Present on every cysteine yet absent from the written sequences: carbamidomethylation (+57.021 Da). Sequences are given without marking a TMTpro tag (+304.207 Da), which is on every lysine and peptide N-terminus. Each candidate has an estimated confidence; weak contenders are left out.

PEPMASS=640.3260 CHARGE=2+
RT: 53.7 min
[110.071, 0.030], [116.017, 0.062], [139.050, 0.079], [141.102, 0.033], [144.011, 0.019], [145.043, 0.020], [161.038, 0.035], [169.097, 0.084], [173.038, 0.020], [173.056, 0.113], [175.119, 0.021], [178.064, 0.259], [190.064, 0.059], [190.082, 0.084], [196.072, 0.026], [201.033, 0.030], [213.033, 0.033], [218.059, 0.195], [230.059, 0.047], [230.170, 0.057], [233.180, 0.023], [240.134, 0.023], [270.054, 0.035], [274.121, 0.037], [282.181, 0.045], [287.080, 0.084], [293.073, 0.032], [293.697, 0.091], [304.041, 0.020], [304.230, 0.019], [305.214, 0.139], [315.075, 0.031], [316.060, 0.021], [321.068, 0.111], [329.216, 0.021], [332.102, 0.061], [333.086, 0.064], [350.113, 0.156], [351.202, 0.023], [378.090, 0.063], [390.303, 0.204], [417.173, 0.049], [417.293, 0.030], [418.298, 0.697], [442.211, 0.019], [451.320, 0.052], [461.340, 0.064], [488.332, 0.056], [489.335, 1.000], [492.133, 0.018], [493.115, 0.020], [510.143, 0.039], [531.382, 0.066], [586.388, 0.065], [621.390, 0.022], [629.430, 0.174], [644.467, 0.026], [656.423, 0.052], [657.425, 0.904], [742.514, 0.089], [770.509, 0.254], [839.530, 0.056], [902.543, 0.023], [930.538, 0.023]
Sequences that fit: {"LAPALCCGN": "99%"}
PTMs: only the fixed ones
Precursor mass error: -0.8 ppm
Matched intensity: 76%
Bonds covered: 7 of 8
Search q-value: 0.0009
Annotated peaks: 190.082 (y2+), 350.113 (y3+), 510.143 (y4+), 418.298 (b1+), 489.335 (b2+), 586.388 (b3+), 657.425 (b4+), 770.509 (b5+), 930.538 (b6+), 173.056 (y2-NH3+), 332.102 (y3-H2O+), 333.086 (y3-NH3+), 492.133 (y4-H2O+), 493.115 (y4-NH3+), 390.303 (a1+), 461.340 (a2+), 629.430 (a4+), 742.514 (a5+), 902.543 (a6+), 141.102 (int(AP-CO)), 169.097 (int(AP)), 190.064 (int(CG-CO)), 218.059 (int(CG)), 240.134 (int(APA)), 274.121 (int(LC)), 282.181 (int(PAL)), 293.073 (int(CC-CO)), 321.068 (int(CC)), 378.090 (int(CCG)), 442.211 (int(PALC)), 305.214 (tag ion)

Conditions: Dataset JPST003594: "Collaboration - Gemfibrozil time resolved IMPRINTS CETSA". Biological source: Homo sapiens. Time-resolved IMPRINTS-CETSA (thermal shift proteomics) study of PC3 prostate cancer cells treated with 1 mM gemfibrozil, to find proteins whose thermal stability changes over time after treatment. DMSO control and four treatment times (30 min, 2 h, 6 h, 12 h) in three biological replicates were TMT16-multiplexed per heating temperature and fractionated before LC-MS. The peptides result from digestion with trypsin. The fragmentation method was HCD, and the measurements were made on Q Exactive.